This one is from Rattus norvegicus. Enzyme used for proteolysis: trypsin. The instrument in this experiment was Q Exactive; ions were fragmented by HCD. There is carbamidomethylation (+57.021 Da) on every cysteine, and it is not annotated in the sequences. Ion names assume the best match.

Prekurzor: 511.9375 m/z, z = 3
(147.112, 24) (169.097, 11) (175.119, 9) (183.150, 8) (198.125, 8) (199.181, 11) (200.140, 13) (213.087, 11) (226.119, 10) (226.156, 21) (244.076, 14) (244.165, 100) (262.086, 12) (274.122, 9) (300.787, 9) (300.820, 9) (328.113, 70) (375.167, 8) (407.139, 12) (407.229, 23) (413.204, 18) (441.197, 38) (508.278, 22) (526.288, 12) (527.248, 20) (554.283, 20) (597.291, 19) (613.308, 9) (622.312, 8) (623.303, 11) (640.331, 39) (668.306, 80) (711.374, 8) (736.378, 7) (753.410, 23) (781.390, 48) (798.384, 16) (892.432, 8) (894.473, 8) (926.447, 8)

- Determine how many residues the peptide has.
  Residue count: 13.

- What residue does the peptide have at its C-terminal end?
  Lysine, written K.

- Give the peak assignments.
  - y1, 147.112
- y2, 244.165
- y3, 407.229
- y4, 508.278
- y5, 668.306
- y6, 781.390
- y7, 894.473
- b2, 200.140
- b5, 527.248
- b6, 640.331
- b7, 753.410
- y2-H2O, 226.156
- b6-H2O, 622.312
- b6-NH3, 623.303
- b7-NH3, 736.378
- internal-PD, 213.087
- internal-CT-H2O, 244.076
- internal-CT, 262.086
- internal-IC, 274.122
- internal-PDD, 328.113
- internal-ICT, 375.167
- internal-PDDL, 441.197
- internal-PDDLL, 554.283

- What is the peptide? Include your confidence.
  AKPDDLLICTYPK - very strong, 99%

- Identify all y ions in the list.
  y1, y2, y3, y4, y5, y6 and y7.

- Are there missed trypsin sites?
  Count: 0.